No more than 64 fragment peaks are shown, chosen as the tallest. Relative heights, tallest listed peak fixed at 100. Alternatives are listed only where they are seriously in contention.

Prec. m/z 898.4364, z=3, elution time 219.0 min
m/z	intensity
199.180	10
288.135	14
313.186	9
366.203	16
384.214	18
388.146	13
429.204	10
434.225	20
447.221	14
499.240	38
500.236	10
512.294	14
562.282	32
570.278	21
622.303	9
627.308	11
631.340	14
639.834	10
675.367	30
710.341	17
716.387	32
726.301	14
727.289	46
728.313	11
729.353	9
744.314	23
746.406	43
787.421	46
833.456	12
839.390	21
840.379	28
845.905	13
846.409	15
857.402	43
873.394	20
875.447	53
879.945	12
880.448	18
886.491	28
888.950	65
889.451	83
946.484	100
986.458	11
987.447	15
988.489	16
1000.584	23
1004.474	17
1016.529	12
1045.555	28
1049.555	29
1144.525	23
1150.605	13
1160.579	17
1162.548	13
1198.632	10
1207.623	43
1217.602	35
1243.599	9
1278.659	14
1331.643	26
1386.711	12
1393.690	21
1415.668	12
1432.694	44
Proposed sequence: QTGEDNVLFGTVTNGDVAEAIQDATK, 0.99
Formula: C113H181N31O45
Intensity explained: 48%
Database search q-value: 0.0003
Neutral mass: 2692.287 Da
Order not shown by the fragments: Q1-V7, G10-T11, D23-K26
Labelled peaks: 434.225 (y4), 562.282 (y5), 675.367 (y6), 746.406 (y7), 875.447 (y8), 946.484 (y9), 1045.555 (y10), 1160.579 (y11), 1217.602 (y12), 1331.643 (y13), 1432.694 (y14), 744.314 (b7), 857.402 (b8), 1004.474 (b9), 1162.548 (b11), 1415.668 (y14-NH3), 726.301 (b7-H2O), 727.289 (b7-NH3), 839.390 (b8-H2O), 840.379 (b8-NH3), 986.458 (b9-H2O), 987.447 (b9-NH3), 1144.525 (b11-H2O), 1243.599 (b12-H2O), 313.186 (int AIQ), 388.146 (int TNGD)

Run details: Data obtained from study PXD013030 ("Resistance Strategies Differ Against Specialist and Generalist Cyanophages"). The sample: organism: Synechococcus; treatment: cyanophage infection. Protease for the digest: trypsin. The instrument was Q Exactive, and the fragmentation method was HCD.